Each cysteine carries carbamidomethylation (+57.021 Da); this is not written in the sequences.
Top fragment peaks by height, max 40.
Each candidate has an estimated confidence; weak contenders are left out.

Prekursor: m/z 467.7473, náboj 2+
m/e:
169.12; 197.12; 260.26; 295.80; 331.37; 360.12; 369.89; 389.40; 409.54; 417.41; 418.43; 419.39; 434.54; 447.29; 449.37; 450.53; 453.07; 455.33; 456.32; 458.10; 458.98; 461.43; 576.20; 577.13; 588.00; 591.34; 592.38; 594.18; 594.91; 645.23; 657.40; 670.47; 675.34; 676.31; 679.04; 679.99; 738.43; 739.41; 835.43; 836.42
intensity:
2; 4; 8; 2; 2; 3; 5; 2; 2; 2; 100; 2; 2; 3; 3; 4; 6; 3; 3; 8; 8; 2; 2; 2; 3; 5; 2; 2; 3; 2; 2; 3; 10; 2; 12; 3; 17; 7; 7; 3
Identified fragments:
ion	m/z
y7++	418.43
y6+	738.43
b6+	675.34
y2+	260.26
y6+ isotope	739.41
y7+	835.43
y6++	369.89
y5+	591.34
b2+	197.12
y7+ isotope	836.42
y3+	389.40
b6+ isotope	676.31
a2+	169.12
b6-H2O+	657.40
y5+ isotope	592.38
Proposed sequence: VPFSDEIK (very strong, 99%)
Chemical formula: C43H67N9O14; Monoisotopic mass: 933.4807 Da; Intensity explained: 68%; Bond coverage: 5 of 7; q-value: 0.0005; Precursor neutral mass: 933.480 Da

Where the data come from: Species sampled: Magallana gigas. The sample: material: gill mitochondria; extract: phosphoprotein-enriched mitochondrial proteins. Digestion enzyme: trypsin. Fragments were measured at unit resolution, so match them within 0.5 m/z.